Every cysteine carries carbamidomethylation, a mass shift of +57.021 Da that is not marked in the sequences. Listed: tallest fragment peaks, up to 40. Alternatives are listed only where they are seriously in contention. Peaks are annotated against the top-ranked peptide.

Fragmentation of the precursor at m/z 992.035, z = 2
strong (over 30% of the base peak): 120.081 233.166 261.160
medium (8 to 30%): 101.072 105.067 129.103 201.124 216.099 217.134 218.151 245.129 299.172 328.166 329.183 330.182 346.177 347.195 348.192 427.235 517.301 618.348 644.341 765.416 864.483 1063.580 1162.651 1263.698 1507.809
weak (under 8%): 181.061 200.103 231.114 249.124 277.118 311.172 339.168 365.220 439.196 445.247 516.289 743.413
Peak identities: imm Q = 101.072, imm F = 120.081, y1-H2O+ = 129.103, int. AQ = 200.103, int. LS = 201.124, int. SQ = 216.099, int. PF-CO = 217.134, int. FT-H2O = 231.114, a2+ = 233.166, int. PF = 245.129, int. FT = 249.124, b2+ = 261.160, int. VAQ = 299.172, int. PFT-H2O = 328.166, y3-H2O+ = 329.183, b3-H2O+ = 330.182, int. PFT = 346.177, y3+ = 347.195, b3+ = 348.192, int. PFTV = 445.247, y5+ = 517.301, y6+ = 618.348, int. PFTVAQ = 644.341, y7+ = 765.416, y8+ = 864.483, y10+ = 1063.580, y11+ = 1162.651, y12+ = 1263.698, y14+ = 1507.809
Proposed sequence: FLSQPFTVAQVFTGIE(+14.02)GK (speculative, 20%); else FLSQPFTVAQVFTGIEGK(+14.02) (speculative, 5%)
Positional isomers that this scan does not fully resolve.
Observed mass: 1982.055 Da

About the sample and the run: This one is from Neurospora crassa. Sample conditions: strain: FGSC 2489; genotype: wild type; medium: Vogel's salts, pre-grown on 2% sucrose; treatment: cellobiose; dose: 0.5%; time: 2 minute. The digestion used trypsin. Measurements were performed with Q Exactive as the instrument.